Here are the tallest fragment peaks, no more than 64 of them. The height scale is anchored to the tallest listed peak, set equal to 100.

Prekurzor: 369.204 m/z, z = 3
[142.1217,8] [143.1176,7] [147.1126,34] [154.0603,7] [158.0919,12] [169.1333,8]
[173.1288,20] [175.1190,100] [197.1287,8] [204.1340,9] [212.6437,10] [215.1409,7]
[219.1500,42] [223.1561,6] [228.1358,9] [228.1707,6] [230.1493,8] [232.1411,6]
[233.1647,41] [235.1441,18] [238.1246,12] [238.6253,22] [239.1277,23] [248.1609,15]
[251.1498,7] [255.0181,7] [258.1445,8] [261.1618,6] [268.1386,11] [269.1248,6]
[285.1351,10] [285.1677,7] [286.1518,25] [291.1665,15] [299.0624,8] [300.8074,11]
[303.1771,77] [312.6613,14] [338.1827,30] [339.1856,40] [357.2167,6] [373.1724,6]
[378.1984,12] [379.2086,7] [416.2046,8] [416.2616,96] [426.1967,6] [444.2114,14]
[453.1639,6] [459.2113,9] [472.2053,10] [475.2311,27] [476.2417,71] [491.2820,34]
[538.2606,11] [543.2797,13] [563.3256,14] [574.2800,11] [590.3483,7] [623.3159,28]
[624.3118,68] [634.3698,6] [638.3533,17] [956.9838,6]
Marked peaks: 175.1190: y1 | 303.1771: y2 | 416.2616: y3 | 563.3256: y4 | 634.3698: y5 | 228.1707: b2 | 357.2167: b3 | 543.2797: b5 | 158.0919: y1-NH3 | 285.1677: y2-H2O | 286.1518: y2-NH3 | 373.1724: KED internal | 444.2114: KEDA internal
Peptide call: VKEDAFLQR
Match probability: 99%
Molecular formula: C49H80N14O15
Theoretical neutral mass: 1104.5928 Da
Intensity explained: 32%
Bond coverage: 7 of 8
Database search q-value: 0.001
Residues whose order the peaks leave open: V1-K2
Probable co-eluting peptide: FVLSSGK, charge 2, m/z 369.21; its peaks: 147.1126: y1 | 204.1340: y2 | 291.1665: y3 | 378.1984: y4 | 491.2820: y5 | 590.3483: y6

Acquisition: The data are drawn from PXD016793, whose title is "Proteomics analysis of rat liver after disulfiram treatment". The sample was taken from Rattus norvegicus. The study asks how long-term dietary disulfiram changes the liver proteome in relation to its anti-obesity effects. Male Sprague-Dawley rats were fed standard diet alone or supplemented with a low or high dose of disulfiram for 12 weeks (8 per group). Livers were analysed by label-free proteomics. The sample: strain: Sprague-Dawley; material: liver; treatment: disulfiram; dose: 100 mg/kg body weight; medium: standard diet; time: 12 weeks. The digest was prepared with trypsin. The instrument was Q Exactive, and the fragmentation method was HCD.